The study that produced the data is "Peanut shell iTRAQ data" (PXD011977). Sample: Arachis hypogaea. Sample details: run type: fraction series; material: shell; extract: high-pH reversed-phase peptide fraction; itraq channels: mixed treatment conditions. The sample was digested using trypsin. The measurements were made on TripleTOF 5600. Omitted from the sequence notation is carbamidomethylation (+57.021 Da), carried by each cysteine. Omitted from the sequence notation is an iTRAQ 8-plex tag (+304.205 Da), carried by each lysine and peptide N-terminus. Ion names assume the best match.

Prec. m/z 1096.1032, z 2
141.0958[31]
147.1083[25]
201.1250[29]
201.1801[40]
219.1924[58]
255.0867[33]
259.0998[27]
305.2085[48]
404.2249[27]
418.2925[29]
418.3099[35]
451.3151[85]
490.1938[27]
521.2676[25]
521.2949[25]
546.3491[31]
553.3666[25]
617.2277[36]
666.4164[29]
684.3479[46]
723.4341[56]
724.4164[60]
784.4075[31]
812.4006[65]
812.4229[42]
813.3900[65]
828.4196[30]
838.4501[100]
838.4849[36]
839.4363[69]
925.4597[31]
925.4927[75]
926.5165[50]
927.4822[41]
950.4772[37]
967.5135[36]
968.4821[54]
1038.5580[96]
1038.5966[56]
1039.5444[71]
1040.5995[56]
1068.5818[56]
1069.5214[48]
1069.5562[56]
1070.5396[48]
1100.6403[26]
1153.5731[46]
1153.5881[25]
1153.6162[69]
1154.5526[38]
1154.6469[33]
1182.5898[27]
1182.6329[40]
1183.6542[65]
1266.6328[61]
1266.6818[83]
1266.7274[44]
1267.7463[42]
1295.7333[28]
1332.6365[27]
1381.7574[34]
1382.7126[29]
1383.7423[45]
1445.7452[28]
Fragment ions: 404.2249 [y4]; 1445.7452 [y12]; 418.2925 [b1 +L]; 546.3491 [b2 +Q]; 1100.6403 [b7]; 305.2085 [tag ion]
Ranking:
- LQEALIQMWQLEAASR, 75%
- LQESLYICALNMK, 5%
More than one sequence is compatible with the scan.
Neutral mass: 2190.192 Da